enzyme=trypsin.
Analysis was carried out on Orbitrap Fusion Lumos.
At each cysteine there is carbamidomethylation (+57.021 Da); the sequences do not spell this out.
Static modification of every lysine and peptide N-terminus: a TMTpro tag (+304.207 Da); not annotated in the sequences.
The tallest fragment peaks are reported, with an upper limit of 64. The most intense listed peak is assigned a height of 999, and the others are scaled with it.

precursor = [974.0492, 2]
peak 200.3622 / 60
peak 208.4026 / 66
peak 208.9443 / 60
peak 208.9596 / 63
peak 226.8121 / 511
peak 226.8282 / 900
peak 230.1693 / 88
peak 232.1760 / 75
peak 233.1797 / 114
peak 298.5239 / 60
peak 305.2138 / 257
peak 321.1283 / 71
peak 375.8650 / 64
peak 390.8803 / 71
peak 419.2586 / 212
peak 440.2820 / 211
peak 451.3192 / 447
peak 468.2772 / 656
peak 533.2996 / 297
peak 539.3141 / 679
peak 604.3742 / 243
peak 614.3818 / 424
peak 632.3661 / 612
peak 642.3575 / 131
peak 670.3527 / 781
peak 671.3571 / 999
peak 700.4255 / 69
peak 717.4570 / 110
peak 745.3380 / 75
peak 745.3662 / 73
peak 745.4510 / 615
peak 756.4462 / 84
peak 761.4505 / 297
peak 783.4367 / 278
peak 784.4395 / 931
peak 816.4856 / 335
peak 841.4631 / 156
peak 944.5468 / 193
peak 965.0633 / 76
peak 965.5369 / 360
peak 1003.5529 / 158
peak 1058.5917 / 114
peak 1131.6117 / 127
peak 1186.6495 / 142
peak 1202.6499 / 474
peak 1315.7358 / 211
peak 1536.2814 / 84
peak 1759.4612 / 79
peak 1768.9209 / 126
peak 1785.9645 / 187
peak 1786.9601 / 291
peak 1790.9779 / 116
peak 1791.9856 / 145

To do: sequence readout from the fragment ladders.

Converting the precursor at m/z 974.0492 (2+) to neutral mass gives 1946.084 Da.

From the C-terminus, the y series, with water plus one proton (19.018) as its origin:
y1 451.3192: +432.3014 = K(+304.21)
y2 614.3818: +163.0626 = Y
y3 761.4505: +147.0687 = F
y5 1003.5529: +242.1024 = possibly N + Q (order not shown)
y6 1131.6117: +128.0588 = Q
y7 1202.6499: +71.0382 = A
y8 1315.7358: +113.0859 = L/I
From: last y ion; to: whole peptide (MH+); difference: 631.36 = a gap of unknown composition

b series from the N-terminal end, starting value H+ (1.007):
b1 419.2586: +418.2513 = N with the terminal +304.21
b2 533.2996: +114.0410 = N
b3 632.3661: +99.0665 = V
b4 745.4510: +113.0849 = L/I
b5 816.4856: +71.0346 = A
b6 944.5468: +128.0612 = Q
b7 1058.5917: +114.0449 = N
b8 1186.6495: +128.0578 = Q
(MH+ - H2O) less the final b ion: 742.43 = a gap of unknown composition

With a calculated mass of 1946.087 Da, NNVIAQNQFYK is the matched peptide. The mass differences alone cannot distinguish L from I.

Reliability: 0.99
Annotated peaks:
mz,ion
305.2138,cleaved tag
419.2586,b1
451.3192,y1
533.2996,b2
604.3742,a3
614.3818,y2
632.3661,b3
717.4570,a4
745.4510,b4
761.4505,y3
816.4856,b5
944.5468,b6
965.5369,parent-NH3^2
1003.5529,y5
1058.5917,b7
1131.6117,y6
1186.6495,b8
1202.6499,y7
1315.7358,y8